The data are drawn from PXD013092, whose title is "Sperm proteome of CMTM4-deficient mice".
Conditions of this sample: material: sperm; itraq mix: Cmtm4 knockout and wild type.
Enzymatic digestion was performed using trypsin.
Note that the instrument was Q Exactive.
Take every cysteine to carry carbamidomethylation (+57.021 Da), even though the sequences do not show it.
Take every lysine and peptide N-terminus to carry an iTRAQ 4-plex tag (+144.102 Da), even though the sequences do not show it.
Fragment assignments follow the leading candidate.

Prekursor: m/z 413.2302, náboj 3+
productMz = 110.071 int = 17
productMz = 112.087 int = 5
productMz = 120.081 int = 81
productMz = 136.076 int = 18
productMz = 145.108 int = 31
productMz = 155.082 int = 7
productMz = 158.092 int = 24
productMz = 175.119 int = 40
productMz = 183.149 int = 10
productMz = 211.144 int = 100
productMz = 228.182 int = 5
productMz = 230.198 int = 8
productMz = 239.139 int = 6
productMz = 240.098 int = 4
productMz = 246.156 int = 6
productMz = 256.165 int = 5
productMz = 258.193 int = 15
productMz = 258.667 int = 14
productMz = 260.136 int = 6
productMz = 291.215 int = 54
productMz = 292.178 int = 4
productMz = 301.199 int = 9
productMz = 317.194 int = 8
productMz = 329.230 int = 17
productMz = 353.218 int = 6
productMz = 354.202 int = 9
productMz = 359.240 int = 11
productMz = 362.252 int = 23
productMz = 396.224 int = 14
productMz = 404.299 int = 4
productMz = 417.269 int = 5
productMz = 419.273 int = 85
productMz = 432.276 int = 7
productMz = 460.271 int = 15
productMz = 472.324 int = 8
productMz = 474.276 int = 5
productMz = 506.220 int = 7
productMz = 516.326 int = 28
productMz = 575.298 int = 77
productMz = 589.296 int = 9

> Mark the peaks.
120.081  immonium F
145.108  whole tag
155.082  int PG
230.198  a_1
258.193  b_1
258.667  y_4++
291.215  y_1
329.230  b_2
362.252  y_2
419.273  y_3
432.276  a_3
460.271  b_3
516.326  y_4
575.298  b_4

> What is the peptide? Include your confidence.
IAMDFPGAK
Probability: 90%
Close rivals: none

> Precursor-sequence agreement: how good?
Theoretical m/z = 413.2333, thus error = -7.5 ppm.